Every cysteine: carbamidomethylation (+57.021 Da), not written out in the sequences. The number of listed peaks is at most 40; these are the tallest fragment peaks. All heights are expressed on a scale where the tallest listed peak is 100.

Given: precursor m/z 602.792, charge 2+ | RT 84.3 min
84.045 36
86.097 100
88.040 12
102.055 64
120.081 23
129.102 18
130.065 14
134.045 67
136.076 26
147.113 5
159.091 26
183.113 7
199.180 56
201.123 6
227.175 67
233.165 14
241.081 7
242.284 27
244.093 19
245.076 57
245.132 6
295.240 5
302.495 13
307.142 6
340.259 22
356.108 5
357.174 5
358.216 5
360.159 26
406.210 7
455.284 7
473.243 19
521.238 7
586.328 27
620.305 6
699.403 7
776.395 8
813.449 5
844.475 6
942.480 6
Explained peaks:
134.045: y1+
227.175: b2+
340.259: b3+
586.328: b5+
699.403: b6+
813.449: b7+
942.480: b8+
245.076: y2-H2O+
199.180: a2+
244.093: int. NE
245.132: int. LM
357.174: int. LNE
358.216: int. LLM
360.159: int. LMD
473.243: int. LLMD
84.045: imm E-H2O
86.097: imm L/I
88.040: imm D
102.055: imm E
Matches: {"ILLMDLNEED": "almost certain, 99%"}
Mods: none; Molecular formula: C51H85N11O20S; Calculated mass: 1203.5693 Da; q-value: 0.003; Organism: Homo sapiens; Precursor neutral mass: 1203.569 Da

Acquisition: The biological source of the sample is Homo sapiens. Sample conditions: material: depleted plasma; treatment: adalimumab; clinical group: axial spondyloarthritis, responder. enzyme=trypsin. Instrument = Q Exactive HF.